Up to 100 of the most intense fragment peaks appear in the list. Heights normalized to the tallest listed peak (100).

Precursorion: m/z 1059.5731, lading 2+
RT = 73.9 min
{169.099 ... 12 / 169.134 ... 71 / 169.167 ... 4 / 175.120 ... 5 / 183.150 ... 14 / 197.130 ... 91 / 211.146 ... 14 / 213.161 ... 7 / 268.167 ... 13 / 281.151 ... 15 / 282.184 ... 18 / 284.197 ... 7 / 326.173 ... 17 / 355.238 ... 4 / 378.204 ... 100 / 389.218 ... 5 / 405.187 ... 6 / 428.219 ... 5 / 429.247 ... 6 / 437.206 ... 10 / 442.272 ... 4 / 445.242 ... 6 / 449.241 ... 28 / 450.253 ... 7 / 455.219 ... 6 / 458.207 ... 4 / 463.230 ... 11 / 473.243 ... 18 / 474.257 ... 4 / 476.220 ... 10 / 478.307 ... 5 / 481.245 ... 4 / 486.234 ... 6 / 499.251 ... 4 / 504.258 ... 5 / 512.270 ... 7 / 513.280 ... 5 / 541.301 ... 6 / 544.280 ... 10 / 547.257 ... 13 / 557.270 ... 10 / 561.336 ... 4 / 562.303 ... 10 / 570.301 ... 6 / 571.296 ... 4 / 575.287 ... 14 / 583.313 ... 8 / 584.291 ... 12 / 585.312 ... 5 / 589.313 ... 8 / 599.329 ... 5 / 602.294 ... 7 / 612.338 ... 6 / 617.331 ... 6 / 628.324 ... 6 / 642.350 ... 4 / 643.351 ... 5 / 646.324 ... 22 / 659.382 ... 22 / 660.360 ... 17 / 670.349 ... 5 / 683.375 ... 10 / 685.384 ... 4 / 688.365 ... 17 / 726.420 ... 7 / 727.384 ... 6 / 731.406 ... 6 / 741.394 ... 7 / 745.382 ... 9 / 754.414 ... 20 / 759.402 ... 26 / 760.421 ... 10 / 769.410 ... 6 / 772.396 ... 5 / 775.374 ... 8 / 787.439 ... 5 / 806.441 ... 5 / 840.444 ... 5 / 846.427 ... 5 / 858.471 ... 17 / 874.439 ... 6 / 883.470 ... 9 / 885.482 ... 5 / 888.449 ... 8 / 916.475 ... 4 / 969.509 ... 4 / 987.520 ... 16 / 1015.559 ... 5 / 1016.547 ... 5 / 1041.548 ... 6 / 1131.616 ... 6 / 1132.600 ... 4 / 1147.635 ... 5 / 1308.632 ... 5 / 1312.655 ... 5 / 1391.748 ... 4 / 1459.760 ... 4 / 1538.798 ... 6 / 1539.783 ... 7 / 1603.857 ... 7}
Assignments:
y3 378.204
y4 449.241
b8 759.402
y6 659.382
internal PIA 282.184
internal PIDF 473.243
b7 688.365
internal VEP 326.173
b9 858.471
b10 987.520
y2 281.151
internal APV 268.167
internal PIDFPI 683.375
b8-H2O 741.394
b2 213.161
b3 284.197
b6 617.331
a8 731.406
b15-H2O 1538.798
y10 1131.616
internal EPID 455.219
internal PIAPV 478.307
y7 806.441
b7-H2O 670.349
internal VAFA 389.218
b6-H2O 599.329
b13 1312.655
y9-H2O 1016.547
b10-H2O 969.509
b14 1459.760
Proposed peptide: IVAFADAAVEPIDFPIAPVY [99%]
Modifications: none | Chemical formula: C103H152N20O28 | Monoisotopic mass: 2117.1085 Da | Error: +10.9 ppm | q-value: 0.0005 | Source protein: Acetyl-CoA acetyltransferase, mitochondrial (ACAT1, P24752) | Residues: 312-331 | Organism: Homo sapiens | Neutral mass: 2117.132 Da | Specificity: one end was not made by the enzyme | Residues the ladder does not order: I1-V2, F4-D6, P11-D13, P15-I16, V19-Y20

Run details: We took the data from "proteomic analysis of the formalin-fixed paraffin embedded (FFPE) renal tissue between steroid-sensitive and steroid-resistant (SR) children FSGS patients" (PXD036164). Sample organism: Homo sapiens. Recorded for this sample: material: kidney biopsy, formalin-fixed paraffin-embedded; clinical group: focal segmental glomerulosclerosis (children). Proteins were proteolysed with trypsin. The instrument in this experiment was Q Exactive HF; ions were fragmented by HCD.